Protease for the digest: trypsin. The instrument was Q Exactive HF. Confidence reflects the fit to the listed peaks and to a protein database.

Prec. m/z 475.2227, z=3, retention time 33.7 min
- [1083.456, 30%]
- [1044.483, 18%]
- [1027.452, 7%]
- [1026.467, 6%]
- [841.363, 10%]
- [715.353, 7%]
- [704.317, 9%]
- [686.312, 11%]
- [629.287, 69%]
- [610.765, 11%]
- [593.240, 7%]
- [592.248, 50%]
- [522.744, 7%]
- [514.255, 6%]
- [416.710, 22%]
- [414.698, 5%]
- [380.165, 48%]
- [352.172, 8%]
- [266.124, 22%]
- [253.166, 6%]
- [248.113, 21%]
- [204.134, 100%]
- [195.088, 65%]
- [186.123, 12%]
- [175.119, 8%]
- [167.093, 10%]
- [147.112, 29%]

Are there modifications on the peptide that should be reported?
No, there is none to report.

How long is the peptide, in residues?
13 residues long.

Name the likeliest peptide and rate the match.
1. HGANPDLRDEDGK [0.99]

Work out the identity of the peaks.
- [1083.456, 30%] unknown
- [1044.483, 18%] y9
- [1027.452, 7%] y9-17
- [1026.467, 6%] y9-18
- [841.363, 10%] unknown
- [715.353, 7%] unknown
- [704.317, 9%] unknown
- [686.312, 11%] unknown
- [629.287, 69%] unknown
- [610.765, 11%] b11^2
- [593.240, 7%] unknown
- [592.248, 50%] b6
- [522.744, 7%] y9^2
- [514.255, 6%] unknown
- [416.710, 22%] y7^2
- [414.698, 5%] unknown
- [380.165, 48%] b4
- [352.172, 8%] a4
- [266.124, 22%] b3
- [253.166, 6%] unknown
- [248.113, 21%] b3-18
- [204.134, 100%] y2
- [195.088, 65%] b2
- [186.123, 12%] y2-18
- [175.119, 8%] unknown
- [167.093, 10%] a2
- [147.112, 29%] y1

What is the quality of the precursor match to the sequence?
The computed m/z is 475.2235; the error is therefore -1.8 ppm.